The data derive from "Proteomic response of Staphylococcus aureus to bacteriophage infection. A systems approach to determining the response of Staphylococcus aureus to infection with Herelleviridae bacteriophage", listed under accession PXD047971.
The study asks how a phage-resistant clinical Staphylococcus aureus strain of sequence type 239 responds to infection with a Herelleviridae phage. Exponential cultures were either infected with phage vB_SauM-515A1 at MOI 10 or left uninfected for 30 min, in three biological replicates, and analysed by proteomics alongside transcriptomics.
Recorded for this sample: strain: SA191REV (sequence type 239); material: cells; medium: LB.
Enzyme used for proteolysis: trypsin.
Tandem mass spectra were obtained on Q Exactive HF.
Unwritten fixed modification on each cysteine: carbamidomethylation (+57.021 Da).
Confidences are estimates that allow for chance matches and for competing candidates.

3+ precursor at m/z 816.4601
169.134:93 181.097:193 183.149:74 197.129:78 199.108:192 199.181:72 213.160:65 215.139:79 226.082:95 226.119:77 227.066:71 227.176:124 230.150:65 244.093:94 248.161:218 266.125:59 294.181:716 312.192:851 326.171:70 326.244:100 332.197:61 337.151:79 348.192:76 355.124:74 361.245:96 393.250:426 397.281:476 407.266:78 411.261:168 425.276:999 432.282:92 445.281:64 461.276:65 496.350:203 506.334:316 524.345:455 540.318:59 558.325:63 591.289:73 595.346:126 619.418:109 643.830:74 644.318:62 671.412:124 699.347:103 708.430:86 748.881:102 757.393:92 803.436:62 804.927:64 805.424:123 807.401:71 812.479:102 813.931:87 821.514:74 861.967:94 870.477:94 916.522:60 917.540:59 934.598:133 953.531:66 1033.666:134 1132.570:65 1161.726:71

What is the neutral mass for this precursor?
Mass (neutral) 2446.358 Da, computed as (m/z − 1.00728) × 3.

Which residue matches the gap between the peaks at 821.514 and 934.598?
gap=113.084; residue=leucine or isoleucine (L/I); residue mass=113.084

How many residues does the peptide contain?
The peptide has 21 residues.

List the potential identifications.
QDQNKPLPVEHQVLIIYALTK - 99%

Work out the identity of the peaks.
226.082 (b2-H2O) | 227.066 (b2-NH3) | 230.150 (y2-H2O) | 244.093 (b2) | 248.161 (y2) | 326.171 (PVE internal) | 326.244 (VLI internal) | 348.192 (IYA internal) | 355.124 (b3-NH3) | 361.245 (y3) | 407.266 (PLPV internal) | 411.261 (y7++) | 432.282 (y4) | 461.276 (IIYA internal) | 591.289 (PVEHQ internal) | 595.346 (y5) | 643.830 (b11++) | 699.347 (b12-NH3++) | 708.430 (y6) | 748.881 (b13-NH3++) | 757.393 (b13++) | 804.927 (b14-H2O++) | 805.424 (b14-NH3++) | 807.401 (b7-NH3) | 812.479 (y14++) | 813.931 (b14++) | 821.514 (y7) | 861.967 (b15-NH3++) | 870.477 (b15++) | 917.540 (y16++) | 934.598 (y8) | 1033.666 (y9) | 1132.570 (b10-NH3) | 1161.726 (y10)

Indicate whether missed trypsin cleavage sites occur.
None.

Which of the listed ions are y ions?
y2, y3, y4, y5, y6, y7, y8, y9, y10, y14 and y16.